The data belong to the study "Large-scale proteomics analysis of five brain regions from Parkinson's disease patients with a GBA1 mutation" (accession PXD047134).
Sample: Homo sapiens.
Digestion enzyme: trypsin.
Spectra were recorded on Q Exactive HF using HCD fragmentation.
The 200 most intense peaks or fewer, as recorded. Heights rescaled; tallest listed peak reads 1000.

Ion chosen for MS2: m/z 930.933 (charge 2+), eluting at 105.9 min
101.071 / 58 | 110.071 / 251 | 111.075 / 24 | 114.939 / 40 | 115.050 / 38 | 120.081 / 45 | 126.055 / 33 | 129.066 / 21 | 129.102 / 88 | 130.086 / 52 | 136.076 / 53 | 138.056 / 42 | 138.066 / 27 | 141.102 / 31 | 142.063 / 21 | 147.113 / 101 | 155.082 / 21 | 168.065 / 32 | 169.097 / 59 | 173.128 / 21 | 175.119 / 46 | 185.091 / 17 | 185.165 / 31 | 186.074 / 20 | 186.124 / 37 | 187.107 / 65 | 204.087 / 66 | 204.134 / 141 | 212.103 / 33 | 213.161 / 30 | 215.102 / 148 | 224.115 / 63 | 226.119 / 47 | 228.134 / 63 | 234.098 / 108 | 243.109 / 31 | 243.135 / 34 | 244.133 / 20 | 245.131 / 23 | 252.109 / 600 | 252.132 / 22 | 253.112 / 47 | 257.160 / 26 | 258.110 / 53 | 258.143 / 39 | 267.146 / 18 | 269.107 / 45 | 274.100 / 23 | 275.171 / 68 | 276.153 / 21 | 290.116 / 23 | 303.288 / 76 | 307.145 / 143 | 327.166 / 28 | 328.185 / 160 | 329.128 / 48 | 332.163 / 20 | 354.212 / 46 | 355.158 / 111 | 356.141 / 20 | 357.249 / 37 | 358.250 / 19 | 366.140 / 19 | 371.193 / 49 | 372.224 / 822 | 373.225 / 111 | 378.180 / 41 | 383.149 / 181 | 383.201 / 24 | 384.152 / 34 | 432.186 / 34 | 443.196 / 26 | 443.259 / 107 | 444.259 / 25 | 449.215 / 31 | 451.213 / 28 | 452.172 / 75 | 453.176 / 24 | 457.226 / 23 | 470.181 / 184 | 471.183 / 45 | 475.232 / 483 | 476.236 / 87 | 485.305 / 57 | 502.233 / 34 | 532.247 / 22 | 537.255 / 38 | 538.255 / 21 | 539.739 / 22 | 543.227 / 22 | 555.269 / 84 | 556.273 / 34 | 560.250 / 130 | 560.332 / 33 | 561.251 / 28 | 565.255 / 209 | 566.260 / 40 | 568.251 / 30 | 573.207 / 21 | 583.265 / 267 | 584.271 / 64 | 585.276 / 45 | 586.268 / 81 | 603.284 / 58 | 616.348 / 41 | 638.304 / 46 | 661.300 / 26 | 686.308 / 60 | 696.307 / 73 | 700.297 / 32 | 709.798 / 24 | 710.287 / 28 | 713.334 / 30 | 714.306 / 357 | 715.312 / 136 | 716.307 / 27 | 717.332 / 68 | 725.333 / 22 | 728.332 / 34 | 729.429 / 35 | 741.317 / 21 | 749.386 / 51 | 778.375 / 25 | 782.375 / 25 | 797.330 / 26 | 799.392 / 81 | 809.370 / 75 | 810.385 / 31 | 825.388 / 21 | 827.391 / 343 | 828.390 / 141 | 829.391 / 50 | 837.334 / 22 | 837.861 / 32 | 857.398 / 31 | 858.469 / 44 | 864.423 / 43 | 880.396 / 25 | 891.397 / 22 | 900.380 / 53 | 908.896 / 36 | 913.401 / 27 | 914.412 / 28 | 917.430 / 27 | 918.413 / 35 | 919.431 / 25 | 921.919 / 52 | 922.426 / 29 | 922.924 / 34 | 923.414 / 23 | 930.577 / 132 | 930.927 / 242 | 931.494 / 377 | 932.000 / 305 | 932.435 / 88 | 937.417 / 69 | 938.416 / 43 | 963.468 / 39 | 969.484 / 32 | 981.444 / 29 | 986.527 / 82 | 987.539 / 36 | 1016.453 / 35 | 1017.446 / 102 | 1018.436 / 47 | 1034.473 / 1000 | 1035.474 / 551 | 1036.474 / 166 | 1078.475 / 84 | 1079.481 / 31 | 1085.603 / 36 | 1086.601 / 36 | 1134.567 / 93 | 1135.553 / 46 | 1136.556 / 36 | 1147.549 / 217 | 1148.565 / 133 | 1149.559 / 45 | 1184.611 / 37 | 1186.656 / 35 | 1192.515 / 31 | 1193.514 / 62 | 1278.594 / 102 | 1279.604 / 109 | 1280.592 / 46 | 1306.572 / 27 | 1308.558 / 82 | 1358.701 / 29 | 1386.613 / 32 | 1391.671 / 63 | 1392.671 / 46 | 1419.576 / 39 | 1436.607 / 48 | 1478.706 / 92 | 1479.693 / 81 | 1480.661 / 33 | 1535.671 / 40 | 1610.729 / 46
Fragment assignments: 147.113 = y1, 307.145 = y2, 378.180 = y3, 475.232 = y4, 603.284 = y5, 717.332 = y6, 880.396 = y7, 937.417 = y8, 1034.473 = y9, 1147.549 = y10, 1278.594 = y11, 1391.671 = y12, 1478.706 = y13, 115.050 = b2, 252.109 = b3, 383.149 = b4, 470.181 = b5, 583.265 = b6, 714.306 = b7, 827.391 = b8, 1386.613 = b13, 129.102 = y1-H2O, 130.086 = y1-NH3, 290.116 = y2-NH3, 586.268 = y5-NH3, 1017.446 = y9-NH3, 234.098 = b3-H2O, 452.172 = b5-H2O, 565.255 = b6-H2O, 809.370 = b8-H2O, 224.115 = a3, 555.269 = a6, 686.308 = a7, 799.392 = a8, 921.919 = precursor-H2O^2+, 930.927 = precursor^2+, 141.102 = int(PA-CO), 155.082 = int(PG), 169.097 = int(PA), 226.119 = int(QP), 243.109 = int(NQ), 245.131 = int(LM), 269.107 = int(HM), 329.128 = int(PAC[+57.0215]), 332.163 = int(MSL), 356.141 = int(HMS), 432.186 = int(PGYN), 560.250 = int(PGYNQ), 101.071 = imm. Q, 110.071 = imm. H, 136.076 = imm. Y, 111.075 = imm. H isotope, 253.112 = b3 isotope, 384.152 = b4 isotope, 453.176 = b5-H2O isotope, 471.183 = b5 isotope, 476.236 = y4 isotope, 556.273 = a6 isotope, 561.251 = int(PGYNQ) isotope, 566.260 = b6-H2O isotope, 584.271 = b6 isotope, 585.276 = b6 2nd isotope, 715.312 = b7 isotope, 828.390 = b8 isotope, 829.391 = b8 2nd isotope, 922.426 = precursor-H2O^2+ isotope, 922.924 = precursor-H2O^2+ 2nd isotope, 938.416 = y8 isotope, 1035.474 = y9 isotope, 1036.474 = y9 2nd isotope, 1279.604 = y11 isotope, 1392.671 = y12 isotope
Potential peptides:
1. GGHMSLMLPGYNQPAC[+57.0215]K 99%
Molecular formula: C79H125N23O23S3 | Theoretical neutral mass: 1859.8481 Da | Explained intensity: 56% | Cleavages seen: 15 of 16 | Source protein: WD repeat-containing protein 7 (WDR7, Q9Y4E6) | Position in protein: 841-857 | Observed mass: 1859.851 Da | Stretches of unproven order: none